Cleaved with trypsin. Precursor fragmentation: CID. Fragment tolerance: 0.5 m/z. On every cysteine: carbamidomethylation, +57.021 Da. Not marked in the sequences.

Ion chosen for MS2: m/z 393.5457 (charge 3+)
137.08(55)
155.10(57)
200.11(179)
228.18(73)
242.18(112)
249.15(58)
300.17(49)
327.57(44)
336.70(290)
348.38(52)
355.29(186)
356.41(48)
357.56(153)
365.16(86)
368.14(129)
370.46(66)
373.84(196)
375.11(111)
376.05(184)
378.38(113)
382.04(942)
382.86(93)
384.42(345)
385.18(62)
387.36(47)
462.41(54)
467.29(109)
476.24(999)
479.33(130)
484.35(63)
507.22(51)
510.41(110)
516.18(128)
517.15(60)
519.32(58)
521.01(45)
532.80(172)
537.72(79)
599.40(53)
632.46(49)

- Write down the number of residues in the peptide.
  10 residues.

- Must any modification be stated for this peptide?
  Yes, as follows: a heavy SILAC label on K3 and a heavy SILAC label on K10.

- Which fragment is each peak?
  - 476.24: y8²⁺
- 355.29: y3
- 200.11: a2
- 532.80: y9²⁺
- 242.18: y2
- 467.29: y4-NH3 or y8-H2O²⁺
- 365.16: y6²⁺
- 228.18: b2
- 484.35: y4
- 155.10: y1
- 599.40: y5
- 348.38: b6²⁺
- 300.17: y5²⁺
- 356.41: y3 isotope

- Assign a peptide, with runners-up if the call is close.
  1. NIK[Label:13C(6)15N(2)]SEDEISK[Label:13C(6)15N(2)], probability 99%

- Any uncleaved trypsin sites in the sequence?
  Missed sites: 0.

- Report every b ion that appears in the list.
  b2 and b6.

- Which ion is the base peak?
  Peak m/z 476.24 -> y8²⁺: the last 8 residues (KSEDEISK), charge 2+.

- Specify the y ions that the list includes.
  y1, y2, y3, y4, y5, y6, y8 and y9.